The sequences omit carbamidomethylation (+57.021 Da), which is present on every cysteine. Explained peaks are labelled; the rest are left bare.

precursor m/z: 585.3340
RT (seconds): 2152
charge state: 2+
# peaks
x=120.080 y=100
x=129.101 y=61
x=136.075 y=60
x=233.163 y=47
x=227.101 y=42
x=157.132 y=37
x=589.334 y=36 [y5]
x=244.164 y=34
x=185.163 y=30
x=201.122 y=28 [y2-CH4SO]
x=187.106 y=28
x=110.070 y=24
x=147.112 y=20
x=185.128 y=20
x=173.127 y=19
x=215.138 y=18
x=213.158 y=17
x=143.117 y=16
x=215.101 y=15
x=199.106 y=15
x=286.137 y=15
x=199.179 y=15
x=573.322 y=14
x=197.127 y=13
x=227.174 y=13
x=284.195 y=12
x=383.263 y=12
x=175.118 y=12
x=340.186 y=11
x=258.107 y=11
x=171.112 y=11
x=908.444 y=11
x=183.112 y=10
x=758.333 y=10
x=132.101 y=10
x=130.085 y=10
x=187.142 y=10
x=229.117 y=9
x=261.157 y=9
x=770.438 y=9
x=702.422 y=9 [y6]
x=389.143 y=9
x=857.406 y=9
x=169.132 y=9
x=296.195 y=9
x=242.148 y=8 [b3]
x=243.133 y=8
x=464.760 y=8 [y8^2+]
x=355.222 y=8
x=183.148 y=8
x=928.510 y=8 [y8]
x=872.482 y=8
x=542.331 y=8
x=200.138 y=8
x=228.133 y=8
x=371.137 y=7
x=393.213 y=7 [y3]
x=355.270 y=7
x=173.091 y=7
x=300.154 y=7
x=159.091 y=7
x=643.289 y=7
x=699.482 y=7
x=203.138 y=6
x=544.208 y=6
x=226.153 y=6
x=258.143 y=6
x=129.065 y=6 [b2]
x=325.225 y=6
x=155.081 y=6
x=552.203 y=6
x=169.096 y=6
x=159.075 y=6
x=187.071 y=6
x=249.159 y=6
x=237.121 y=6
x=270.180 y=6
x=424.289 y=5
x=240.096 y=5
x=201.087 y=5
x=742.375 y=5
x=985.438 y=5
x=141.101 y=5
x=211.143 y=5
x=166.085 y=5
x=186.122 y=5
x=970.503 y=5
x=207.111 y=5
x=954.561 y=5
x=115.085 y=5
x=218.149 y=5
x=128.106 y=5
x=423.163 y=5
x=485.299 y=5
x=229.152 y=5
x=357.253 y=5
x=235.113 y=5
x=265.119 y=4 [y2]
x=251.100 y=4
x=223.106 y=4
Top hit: GALPEIPVKVM(+15.99), probability 55%; else another sequence or form, probability 45%
Observed mass: 1168.653 Da

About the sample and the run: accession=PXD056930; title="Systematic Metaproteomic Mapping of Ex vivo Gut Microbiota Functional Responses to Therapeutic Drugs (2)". Conditions of this sample: organism: human gut metagenome; material: feces (ex vivo cultured gut microbiota). The digest was prepared with trypsin. The instrument in this experiment was Orbitrap Exploris 480; ions were fragmented by HCD.